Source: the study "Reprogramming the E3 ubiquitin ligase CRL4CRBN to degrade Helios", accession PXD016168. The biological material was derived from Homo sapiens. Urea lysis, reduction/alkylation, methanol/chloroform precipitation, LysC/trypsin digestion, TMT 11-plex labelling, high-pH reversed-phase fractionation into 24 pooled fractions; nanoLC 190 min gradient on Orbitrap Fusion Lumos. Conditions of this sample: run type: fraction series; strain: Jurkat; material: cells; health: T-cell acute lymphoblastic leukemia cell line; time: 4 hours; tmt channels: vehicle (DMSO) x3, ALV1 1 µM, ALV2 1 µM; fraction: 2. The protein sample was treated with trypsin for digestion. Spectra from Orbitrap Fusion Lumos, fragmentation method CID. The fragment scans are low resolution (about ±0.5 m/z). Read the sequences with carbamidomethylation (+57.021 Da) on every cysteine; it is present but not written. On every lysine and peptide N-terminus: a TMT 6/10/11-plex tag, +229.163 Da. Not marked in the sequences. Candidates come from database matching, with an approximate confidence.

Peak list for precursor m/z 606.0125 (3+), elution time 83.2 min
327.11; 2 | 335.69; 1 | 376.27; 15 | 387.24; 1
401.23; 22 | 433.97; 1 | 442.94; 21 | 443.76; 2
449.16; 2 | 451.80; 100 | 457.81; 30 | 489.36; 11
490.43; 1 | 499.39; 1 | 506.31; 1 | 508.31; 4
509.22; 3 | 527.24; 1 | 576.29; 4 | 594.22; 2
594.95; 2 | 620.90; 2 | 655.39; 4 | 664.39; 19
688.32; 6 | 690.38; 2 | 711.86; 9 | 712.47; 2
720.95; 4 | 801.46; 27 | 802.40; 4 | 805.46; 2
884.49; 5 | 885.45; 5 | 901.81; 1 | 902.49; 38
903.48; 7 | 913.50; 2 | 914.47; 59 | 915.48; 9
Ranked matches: {"EQSNLLPDNSLK": 0.99}
Elemental formula: C73[13C]8H136N18[15N]2O26; Monoisotopic mass: 1815.0144 Da; Error: +0.7 ppm; Matched intensity: 91%; Cleavages seen: 6 of 11; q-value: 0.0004; From protein: Beta/gamma crystallin domain-containing protein 1 (CRYBG1, Q9Y4K1); Taxon: Homo sapiens; Observed mass: 1815.016 Da; Order not fixed by the main ion series: E1-N4, P7-N9
Explained peaks: y1 at 376.27, y2 at 489.36, y3 at 576.29, y6 at 902.49, y6++ at 451.80, y7++ at 508.31, b4 at 688.32, b5 at 801.46, b5++ at 401.23, b6 at 914.47, b6++ at 457.81, b10++ at 664.39, y6-H2O at 884.49, y6-H2O++ at 442.94, b10-H2O++ at 655.39, b11-H2O++ at 711.86, y2 iso1 at 490.43, b5 iso1 at 802.40, y6 iso1 at 903.48, b6 iso1 at 915.48